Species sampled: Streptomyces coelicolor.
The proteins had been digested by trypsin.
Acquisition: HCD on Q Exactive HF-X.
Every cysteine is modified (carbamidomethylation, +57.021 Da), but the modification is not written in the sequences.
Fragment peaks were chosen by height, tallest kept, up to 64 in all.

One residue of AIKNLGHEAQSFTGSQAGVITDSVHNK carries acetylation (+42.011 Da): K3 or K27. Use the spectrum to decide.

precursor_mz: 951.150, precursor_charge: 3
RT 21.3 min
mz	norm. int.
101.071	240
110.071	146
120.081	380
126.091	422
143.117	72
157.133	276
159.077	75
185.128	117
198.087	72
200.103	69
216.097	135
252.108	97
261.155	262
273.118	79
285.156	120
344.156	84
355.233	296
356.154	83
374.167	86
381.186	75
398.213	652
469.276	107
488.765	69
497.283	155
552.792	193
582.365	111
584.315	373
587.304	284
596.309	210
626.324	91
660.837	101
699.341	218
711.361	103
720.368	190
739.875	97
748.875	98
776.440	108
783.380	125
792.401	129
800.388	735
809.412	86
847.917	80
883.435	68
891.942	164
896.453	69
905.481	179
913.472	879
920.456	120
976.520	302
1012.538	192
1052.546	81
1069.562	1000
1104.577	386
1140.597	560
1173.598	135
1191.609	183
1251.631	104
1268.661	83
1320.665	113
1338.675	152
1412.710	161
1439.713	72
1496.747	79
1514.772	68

Placement on K3 fits y(7) at 800.388, y(8) at 913.472 and y(10) at 1069.562; placement on K27 does not. The site is K3, that is, AIK(ac)NLGHEAQSFTGSQAGVITDSVHNK.

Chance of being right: 0.99
Fragment matches:
m/z 101.071: imm. Q
m/z 110.071: imm. H
m/z 120.081: imm. F
m/z 126.091: imm. K(ac)-NH3
m/z 143.117: imm. K(ac)
m/z 157.133: a(2)
m/z 159.077: int. TG
m/z 185.128: b(2)
m/z 198.087: int. QS-H2O
m/z 200.103: int. AQ
m/z 216.097: int. QS
m/z 252.108: int. HN
m/z 261.155: y(2)
m/z 273.118: int. GSQ
m/z 285.156: int. K(ac)N
m/z 344.156: int. GSQA
m/z 355.233: b(3)
m/z 374.167: int. TGSQ
m/z 381.186: y(3)-NH3
m/z 398.213: y(3)
m/z 469.276: b(4)
m/z 488.765: b(9)++
m/z 497.283: y(4)
m/z 552.792: b(10)++
m/z 582.365: b(5)
m/z 584.315: y(5)
m/z 587.304: b(11)-H2O++
m/z 596.309: b(11)++
m/z 626.324: y(12)-NH3++
m/z 660.837: b(12)-H2O++
m/z 699.341: y(6)
m/z 711.361: b(13)-H2O++
m/z 720.368: b(13)++
m/z 739.875: b(14)-H2O++
m/z 748.875: b(14)++
m/z 776.440: b(7)
m/z 783.380: b(15)-H2O++
m/z 800.388: y(7)
m/z 847.917: b(16)-NH3++
m/z 883.435: b(17)-NH3++
m/z 891.942: b(17)++
m/z 896.453: y(8)-NH3
m/z 905.481: b(8)
m/z 913.472: y(8)
m/z 920.456: b(18)++
m/z 976.520: b(9)
m/z 1012.538: y(9)
m/z 1069.562: y(10)
m/z 1104.577: b(10)
m/z 1140.597: y(11)
m/z 1173.598: b(11)-H2O
m/z 1191.609: b(11)
m/z 1251.631: y(12)-NH3
m/z 1268.661: y(12)
m/z 1320.665: b(12)-H2O
m/z 1338.675: b(12)
m/z 1412.710: y(14)
m/z 1439.713: b(13)
m/z 1496.747: b(14)